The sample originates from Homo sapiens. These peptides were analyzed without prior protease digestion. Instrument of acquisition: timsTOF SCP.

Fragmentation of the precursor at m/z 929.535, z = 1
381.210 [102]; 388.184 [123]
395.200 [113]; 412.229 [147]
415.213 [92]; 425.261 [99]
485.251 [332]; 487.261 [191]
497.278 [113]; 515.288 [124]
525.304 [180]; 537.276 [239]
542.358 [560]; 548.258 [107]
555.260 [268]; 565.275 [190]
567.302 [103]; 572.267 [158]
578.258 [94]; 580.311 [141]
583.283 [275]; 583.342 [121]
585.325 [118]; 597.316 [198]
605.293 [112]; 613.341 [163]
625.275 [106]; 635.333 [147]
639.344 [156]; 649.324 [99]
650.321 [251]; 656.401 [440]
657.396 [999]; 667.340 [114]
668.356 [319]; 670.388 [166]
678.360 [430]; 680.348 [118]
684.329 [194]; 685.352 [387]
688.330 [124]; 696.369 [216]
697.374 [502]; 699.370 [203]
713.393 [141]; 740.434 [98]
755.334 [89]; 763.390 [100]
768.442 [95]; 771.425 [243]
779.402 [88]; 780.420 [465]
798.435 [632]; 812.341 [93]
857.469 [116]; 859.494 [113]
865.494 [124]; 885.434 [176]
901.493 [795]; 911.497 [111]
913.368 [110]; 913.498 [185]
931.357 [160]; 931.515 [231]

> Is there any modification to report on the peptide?
The answer is no.

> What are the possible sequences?
ATTNPSLIL [very strong]

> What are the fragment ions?
y5 at 542.358 | y6 +N at 656.401 | b4 at 388.184 | b6 +PS at 572.267 | b7 +L at 685.352 | b8 +I at 798.435 | y7-NH3 at 740.434 | b7-H2O at 667.340 | b8-H2O at 780.420